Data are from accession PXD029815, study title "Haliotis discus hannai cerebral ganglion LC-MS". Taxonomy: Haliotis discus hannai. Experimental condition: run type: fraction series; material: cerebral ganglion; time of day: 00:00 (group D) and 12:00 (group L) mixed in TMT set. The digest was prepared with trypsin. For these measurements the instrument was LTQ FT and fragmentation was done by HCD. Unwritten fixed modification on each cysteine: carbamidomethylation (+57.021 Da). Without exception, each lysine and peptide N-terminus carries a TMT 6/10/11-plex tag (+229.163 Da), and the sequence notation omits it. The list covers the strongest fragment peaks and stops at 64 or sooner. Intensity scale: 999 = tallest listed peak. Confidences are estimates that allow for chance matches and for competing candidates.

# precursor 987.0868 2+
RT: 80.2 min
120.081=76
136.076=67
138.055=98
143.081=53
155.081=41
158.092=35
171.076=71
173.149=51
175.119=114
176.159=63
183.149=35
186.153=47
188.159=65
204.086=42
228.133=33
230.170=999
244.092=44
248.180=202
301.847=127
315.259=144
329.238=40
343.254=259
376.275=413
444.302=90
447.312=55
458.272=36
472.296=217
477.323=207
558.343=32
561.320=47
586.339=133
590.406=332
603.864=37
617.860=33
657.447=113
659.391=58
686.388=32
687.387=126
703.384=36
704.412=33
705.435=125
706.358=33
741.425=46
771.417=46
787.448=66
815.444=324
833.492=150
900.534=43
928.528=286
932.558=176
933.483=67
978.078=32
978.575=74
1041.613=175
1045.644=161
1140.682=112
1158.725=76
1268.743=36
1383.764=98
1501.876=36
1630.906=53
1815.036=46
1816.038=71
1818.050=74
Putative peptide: LENTQIIVQDLTK (0.99)
Molecular formula: C82[13C]8H155N19[15N]2O27; Monoisotopic mass: 1972.1610 Da; Matched intensity: 72%; Bond coverage: 12 of 12; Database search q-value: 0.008; Protein match: Paramyosin (A0A286QYA2); Residues: 354-366; Observed mass: 1972.159 Da; Order not fixed by the main ion series: none
Annotated peaks: 228.133 int VQ, 230.170 tag ion, 244.092 int EN, 315.259 a1, 343.254 b1, 376.275 y1, 444.302 a2, 458.272 y6-NH3 2+, 472.296 b2, 477.323 y2, 558.343 a3, 586.339 b3, 590.406 y3, 659.391 a4, 687.387 b4, 705.435 y4, 787.448 a5, 815.444 b5, 833.492 y5, 900.534 a6, 928.528 b6, 932.558 y6, 978.078 p-H2O 2+, 978.575 p-NH3 2+, 1041.613 b7, 1045.644 y7, 1140.682 b8, 1158.725 y8, 1268.743 b9, 1383.764 b10, 1501.876 y11, 1630.906 y12